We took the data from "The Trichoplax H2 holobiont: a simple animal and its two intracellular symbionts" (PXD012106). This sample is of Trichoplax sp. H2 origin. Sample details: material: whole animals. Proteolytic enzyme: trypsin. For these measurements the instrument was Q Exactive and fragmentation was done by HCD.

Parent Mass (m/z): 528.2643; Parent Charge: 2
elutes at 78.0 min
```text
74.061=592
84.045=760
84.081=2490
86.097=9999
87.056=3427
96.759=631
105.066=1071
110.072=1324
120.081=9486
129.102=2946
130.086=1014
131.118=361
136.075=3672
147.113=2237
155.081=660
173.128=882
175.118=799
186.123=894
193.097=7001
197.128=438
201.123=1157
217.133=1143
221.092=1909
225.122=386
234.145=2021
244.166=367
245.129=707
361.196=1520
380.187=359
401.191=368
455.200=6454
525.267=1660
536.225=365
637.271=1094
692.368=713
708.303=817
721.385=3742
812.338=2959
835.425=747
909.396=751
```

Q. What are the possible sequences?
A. GYNPVTNYK
How sure: 0.90
Other possibilities: none

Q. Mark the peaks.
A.
- 74.061: T immonium
- 84.081: K-17 immonium
- 87.056: N immonium
- 129.102: y1-18
- 130.086: y1-17
- 136.075: Y immonium
- 147.113: y1
- 193.097: a2
- 221.092: b2
- 361.196: y6^2
- 525.267: y4
- 721.385: y6
- 835.425: y7
- 909.396: b8

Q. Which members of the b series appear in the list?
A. b2 and b8.

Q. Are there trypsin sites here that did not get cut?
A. No missed cleavages.